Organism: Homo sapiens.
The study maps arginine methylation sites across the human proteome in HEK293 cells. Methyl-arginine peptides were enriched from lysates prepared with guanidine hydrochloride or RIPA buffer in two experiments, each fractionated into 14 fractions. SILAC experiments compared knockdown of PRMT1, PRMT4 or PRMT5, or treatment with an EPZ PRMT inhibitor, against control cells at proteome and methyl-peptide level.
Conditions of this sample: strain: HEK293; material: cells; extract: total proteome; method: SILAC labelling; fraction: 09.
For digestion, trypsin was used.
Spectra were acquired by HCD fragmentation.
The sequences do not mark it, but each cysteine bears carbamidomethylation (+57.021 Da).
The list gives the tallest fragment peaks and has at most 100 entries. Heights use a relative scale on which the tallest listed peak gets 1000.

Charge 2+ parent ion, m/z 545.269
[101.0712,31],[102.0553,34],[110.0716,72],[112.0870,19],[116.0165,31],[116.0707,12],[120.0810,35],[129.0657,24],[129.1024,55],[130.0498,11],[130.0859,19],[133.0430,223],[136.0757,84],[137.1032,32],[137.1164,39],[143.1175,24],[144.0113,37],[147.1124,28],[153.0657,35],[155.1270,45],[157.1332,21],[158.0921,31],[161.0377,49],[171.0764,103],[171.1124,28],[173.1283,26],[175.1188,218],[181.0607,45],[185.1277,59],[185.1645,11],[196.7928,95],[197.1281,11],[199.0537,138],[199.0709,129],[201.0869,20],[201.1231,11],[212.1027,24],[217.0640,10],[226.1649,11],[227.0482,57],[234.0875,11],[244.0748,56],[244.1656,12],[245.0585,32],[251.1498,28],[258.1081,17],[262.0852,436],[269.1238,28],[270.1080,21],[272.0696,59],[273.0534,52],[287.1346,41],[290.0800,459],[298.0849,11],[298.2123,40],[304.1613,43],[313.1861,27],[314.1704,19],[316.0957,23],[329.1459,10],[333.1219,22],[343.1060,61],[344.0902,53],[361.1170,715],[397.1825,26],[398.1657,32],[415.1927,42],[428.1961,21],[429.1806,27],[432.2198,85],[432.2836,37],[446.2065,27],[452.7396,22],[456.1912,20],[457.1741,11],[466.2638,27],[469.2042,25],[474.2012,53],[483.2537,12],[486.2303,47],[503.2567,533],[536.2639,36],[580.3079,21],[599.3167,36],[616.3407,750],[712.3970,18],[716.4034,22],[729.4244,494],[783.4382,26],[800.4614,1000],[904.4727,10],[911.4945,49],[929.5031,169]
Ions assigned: 101.0712: imm Q; 102.0553: imm E; 112.0870: imm R-NH3; 133.0430: a_1; 157.1332: AL-CO internal; 158.0921: y_1-NH3; 175.1188: y_1; 185.1277: AL internal; 201.0869: EA internal; 258.1081: QE internal; 262.0852: a_2; 272.0696: b_2-H2O; 287.1346: y_2-NH3; 290.0800: b_2; 298.2123: ALL internal; 304.1613: y_2; 313.1861: LAQ internal; 314.1704: EAL internal; 329.1459: AQE internal; 333.1219: a_3; 343.1060: b_3-H2O; 361.1170: b_3; 415.1927: y_3-NH3; 432.2198: y_3; 446.2065: a_4; 456.1912: b_4-H2O; 474.2012: b_4; 486.2303: y_4-NH3; 503.2567: y_4; 536.2639: p-H2O^2; 599.3167: y_5-NH3; 616.3407: y_5; 712.3970: y_6-NH3; 729.4244: y_6; 783.4382: y_7-NH3; 800.4614: y_7; 911.4945: y_8-H2O; 929.5031: y_8
Potential peptides: {"CEALLAQER": "very strong"}
Chemical formula: C44H76N14O16S; Monoisotopic mass: 1088.5284 Da; Matched intensity: 75%; From protein: Pericentrin (PCNT, O95613); Position in protein: 2729-2737; Precursor neutral mass: 1088.523 Da; Order taken from the database: none